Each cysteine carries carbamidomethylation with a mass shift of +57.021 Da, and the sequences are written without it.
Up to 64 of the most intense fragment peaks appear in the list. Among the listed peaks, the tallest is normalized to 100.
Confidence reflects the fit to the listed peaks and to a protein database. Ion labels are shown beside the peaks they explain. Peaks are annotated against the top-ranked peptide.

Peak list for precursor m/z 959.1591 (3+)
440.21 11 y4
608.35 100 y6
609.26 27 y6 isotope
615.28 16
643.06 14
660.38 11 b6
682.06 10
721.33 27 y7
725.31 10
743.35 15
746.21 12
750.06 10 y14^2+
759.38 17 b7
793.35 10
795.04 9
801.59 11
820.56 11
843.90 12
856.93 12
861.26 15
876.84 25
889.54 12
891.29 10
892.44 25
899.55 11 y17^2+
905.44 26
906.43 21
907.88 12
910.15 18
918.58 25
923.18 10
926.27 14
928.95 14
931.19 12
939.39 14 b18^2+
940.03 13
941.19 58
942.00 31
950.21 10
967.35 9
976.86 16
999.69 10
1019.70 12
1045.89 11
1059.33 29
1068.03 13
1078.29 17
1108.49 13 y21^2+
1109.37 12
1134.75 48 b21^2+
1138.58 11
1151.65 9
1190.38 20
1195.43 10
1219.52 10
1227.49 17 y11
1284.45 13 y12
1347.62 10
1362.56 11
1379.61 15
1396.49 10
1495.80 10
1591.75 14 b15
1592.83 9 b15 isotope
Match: LVNAVYVFGDSLVDVGNNDYLPAPAPR
Chance of being right: 90%
Mods: none
Formula: C131H199N33O40
Precursor mass error: +0.1 ppm
Share of listed intensity explained: 32%
Cleavages seen: 10 of 26

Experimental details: Protein digestion was performed with trypsin. The data were collected using CID fragmentation. Fragment masses are of low resolution, good to about 0.5 m/z.